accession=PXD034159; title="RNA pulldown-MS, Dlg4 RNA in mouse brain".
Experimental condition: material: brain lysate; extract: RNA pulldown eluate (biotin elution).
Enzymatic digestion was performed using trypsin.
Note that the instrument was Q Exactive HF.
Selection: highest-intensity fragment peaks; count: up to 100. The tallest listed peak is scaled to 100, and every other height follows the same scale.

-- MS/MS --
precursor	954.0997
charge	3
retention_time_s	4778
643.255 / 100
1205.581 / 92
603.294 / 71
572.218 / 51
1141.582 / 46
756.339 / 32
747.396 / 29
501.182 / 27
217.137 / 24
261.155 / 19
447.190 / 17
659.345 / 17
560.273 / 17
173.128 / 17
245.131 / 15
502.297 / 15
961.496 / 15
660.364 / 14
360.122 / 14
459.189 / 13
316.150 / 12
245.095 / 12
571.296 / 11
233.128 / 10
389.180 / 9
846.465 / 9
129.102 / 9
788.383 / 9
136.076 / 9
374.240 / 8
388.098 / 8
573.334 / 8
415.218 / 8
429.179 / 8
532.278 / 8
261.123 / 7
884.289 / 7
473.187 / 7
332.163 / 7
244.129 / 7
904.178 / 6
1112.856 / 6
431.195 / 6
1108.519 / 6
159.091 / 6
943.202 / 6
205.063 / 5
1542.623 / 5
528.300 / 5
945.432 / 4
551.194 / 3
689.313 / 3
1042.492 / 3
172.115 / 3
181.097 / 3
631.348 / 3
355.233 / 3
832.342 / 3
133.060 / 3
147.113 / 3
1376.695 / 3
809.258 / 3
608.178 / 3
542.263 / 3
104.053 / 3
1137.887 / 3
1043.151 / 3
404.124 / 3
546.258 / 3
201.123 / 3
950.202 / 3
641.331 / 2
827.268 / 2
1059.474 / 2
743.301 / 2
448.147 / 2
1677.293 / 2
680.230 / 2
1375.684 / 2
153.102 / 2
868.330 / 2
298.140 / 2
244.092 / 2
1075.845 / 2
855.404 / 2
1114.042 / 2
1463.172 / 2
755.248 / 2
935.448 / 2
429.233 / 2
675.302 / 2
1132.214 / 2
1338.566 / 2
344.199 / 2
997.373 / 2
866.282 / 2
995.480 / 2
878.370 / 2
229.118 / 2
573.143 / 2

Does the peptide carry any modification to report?
Yes, it has carbamidomethylation on C9, oxidation on M12 and oxidation on M16.

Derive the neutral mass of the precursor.
2859.277 Da, found by subtracting 1.00728 from the m/z and multiplying the difference by 3.

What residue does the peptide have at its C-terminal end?
Lysine (K)

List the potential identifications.
MLSDLVEFC[Carbamidomethyl]DQM[Oxidation]GLPM[Oxidation]DVSSAGALNK
ID confidence: 0.99
Other contenders: none close

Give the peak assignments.
147.113 -> y(1), 261.155 -> y(2), 374.240 -> y(3), 502.297 -> y(5), 573.334 -> y(6), 660.364 -> y(7), 747.396 -> y(8), 846.465 -> y(9), 961.496 -> y(10), 1108.519 -> y(11), 1205.581 -> y(12), 603.294 -> y(12)^2, 1375.684 -> y(14), 245.131 -> b(2), 332.163 -> b(3), 447.190 -> b(4), 560.273 -> b(5), 659.345 -> b(6), 788.383 -> b(7), 935.448 -> b(8), 1338.566 -> b(11), 1542.623 -> b(13), 129.102 -> y(1)-H2O, 244.129 -> y(2)-NH3, 546.258 -> y(11)-NH3^2, 1141.582 -> y(12)-CH4SO, 571.296 -> y(12)-CH4SO^2, 429.179 -> b(4)-H2O, 542.263 -> b(5)-H2O, 641.331 -> b(6)-H2O, 217.137 -> a(2), 532.278 -> a(5), 631.348 -> a(6), 173.128 -> internal-LS-CO, 201.123 -> internal-LS, 205.063 -> internal-M[Oxidation]G, 229.118 -> internal-DL, 244.092 -> internal-DQ, 245.095 -> internal-PM[Oxidation], 298.140 -> internal-LSD-H2O, 316.150 -> internal-LSD, 360.122 -> internal-PM[Oxidation]D, 404.124 -> internal-C[Carbamidomethyl]DQ, 415.218 -> internal-SDLV, 429.233 -> internal-LSDL, 448.147 -> internal-DQM[Oxidation]G, 459.189 -> internal-PM[Oxidation]DV, 551.194 -> internal-FC[Carbamidomethyl]DQ, 104.053 -> Imm-M, 1376.695 -> y(14) 13C